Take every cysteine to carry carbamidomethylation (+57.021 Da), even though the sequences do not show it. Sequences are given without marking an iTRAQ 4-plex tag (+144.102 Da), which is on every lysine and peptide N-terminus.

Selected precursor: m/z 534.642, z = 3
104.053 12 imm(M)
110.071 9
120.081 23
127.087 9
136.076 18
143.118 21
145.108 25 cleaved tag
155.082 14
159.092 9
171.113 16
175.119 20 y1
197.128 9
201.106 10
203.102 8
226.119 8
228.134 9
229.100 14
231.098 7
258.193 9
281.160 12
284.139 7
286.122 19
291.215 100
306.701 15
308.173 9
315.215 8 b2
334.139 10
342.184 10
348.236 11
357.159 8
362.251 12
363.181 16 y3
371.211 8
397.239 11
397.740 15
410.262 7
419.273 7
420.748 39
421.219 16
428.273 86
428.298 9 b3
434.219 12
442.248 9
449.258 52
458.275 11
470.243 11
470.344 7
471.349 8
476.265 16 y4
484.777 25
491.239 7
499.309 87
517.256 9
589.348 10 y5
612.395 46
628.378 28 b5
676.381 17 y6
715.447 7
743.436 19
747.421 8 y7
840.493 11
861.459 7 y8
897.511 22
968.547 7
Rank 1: AVLAELNASLLGMR (0.90)
Modified residues: only the fixed ones
Chemical formula: C67[13C]3H124N19[15N]O20S
Bond coverage: 10 of 13
Protein match: Ribosome quality control complex subunit NEMF (Nemf, Q8CCP0)
Protein positions: 12-25
Protein's organism: Mus musculus
Observed mass: 1600.904 Da

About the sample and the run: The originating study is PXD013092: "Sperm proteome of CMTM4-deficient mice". The sample was sourced from Mus musculus. Sample details: material: sperm; itraq mix: Cmtm4 knockout and wild type. Digestion protease: trypsin. The instrument used was Q Exactive.